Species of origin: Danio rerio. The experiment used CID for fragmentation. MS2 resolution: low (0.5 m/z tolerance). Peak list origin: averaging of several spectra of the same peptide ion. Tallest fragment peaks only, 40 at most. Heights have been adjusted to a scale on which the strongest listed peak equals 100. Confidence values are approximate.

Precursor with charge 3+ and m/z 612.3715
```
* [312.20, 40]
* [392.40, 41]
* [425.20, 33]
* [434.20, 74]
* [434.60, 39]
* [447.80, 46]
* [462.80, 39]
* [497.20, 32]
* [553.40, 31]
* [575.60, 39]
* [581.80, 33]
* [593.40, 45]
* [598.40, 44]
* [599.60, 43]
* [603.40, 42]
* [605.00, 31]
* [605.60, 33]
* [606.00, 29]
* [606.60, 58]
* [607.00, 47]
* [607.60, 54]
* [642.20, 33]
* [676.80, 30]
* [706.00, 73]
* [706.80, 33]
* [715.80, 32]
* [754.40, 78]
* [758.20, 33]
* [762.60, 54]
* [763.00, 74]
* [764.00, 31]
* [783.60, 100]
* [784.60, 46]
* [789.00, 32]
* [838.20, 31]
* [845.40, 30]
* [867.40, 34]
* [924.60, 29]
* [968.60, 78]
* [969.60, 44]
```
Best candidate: [Acetyl]-VAVLGASGGIGQPLSLLLK
Assignment confidence: 0.90
Modified residues: acetylation on the N-terminus
Theoretical neutral mass: 1834.0928 Da
Matched intensity: 54%
Residues whose order the peaks leave open: V1-V3, G5-A6, L14-L18
Annotation: b3 (312.20); b4 or b10-H2O++ (425.20); b10++ (434.20); b11++ (462.80); b6 (553.40); b13++ (575.60); y12++ (598.40); precursor-H2O+++ (606.60); y13++ (642.20); y15++ (706.00); b9 (754.40); y16++ (762.60); y7 (783.60); y7 13C (784.60); b18++ (845.40); b10 (867.40); b11 (924.60); y9 (968.60); y9 13C (969.60)